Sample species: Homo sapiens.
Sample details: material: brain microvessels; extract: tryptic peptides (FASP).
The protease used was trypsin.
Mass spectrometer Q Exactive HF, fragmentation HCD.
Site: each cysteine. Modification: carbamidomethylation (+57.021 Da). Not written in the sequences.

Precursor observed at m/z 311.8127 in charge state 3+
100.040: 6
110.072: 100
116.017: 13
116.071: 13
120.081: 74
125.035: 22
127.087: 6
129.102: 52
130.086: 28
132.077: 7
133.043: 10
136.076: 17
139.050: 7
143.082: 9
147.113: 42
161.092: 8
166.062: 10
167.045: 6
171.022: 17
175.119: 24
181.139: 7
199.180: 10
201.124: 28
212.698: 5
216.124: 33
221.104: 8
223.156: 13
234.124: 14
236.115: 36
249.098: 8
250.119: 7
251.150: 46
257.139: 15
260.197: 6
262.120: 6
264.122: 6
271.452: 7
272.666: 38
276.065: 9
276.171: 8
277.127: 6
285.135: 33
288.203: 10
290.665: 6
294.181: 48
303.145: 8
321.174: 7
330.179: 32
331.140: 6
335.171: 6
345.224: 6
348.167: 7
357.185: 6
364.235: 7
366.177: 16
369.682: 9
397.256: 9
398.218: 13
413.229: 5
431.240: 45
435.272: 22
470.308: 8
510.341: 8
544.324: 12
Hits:
#1 NCDLHFK	confident
Modified residues: only the fixed ones; Molecular formula: C40H60N12O12S; Cleavages seen: 5 of 6; Neutral mass: 932.416 Da; Specificity: one end was not made by the enzyme; Stretches of unproven order: N1-C2
Matched peaks:
110.072,immonium H
120.081,immonium F
129.102,y(1)-H2O
294.181,y(2)
251.150,LH internal
431.240,y(3)
147.113,y(1)
272.666,y(4)++
285.135,HF internal
216.124,y(3)++
330.179,y(5)++
130.086,y(1)-NH3
366.177,DLH internal
257.139,HF-CO internal
223.156,LH-CO internal
398.218,LHF internal
544.324,y(4)
133.043,immonium C(cam)
276.065,CD internal
276.171,y(2)-H2O
321.174,y(5)-H2O++
413.229,y(3)-H2O